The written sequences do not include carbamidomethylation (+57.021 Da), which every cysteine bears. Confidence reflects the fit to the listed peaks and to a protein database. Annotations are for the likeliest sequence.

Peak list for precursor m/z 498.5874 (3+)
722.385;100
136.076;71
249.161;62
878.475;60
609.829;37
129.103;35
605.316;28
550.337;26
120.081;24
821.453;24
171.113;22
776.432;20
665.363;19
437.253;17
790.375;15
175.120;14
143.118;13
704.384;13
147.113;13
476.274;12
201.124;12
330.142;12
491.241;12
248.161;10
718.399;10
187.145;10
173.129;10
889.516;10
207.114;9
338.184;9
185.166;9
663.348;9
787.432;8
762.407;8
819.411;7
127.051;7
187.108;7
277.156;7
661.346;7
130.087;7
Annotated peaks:
147.113 y1
248.161 y2
476.274 y4
605.316 y5
704.384 y6
819.411 y7
790.375 b7
129.103 y1-H2O
130.087 y1-NH3
120.081 immonium F
Candidate: GNFKDIDVEDLTK (confidence 0.99)
Modified residues: none
Elemental formula: C65H104N16O24
Cleavages seen: 6 of 12
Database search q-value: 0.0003
Observed mass: 1492.740 Da

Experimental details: Conditions of this sample: organism: mouse cecal microbiota; treatment: 100% U-13C glucose labelling; medium: deoxygenated M9 medium with 0.3 g/L sodium thioglycolate; setting: anaerobic incubation. Proteins were subjected to digestion with trypsin. MS/MS on Orbitrap Fusion Lumos, fragmentation by HCD.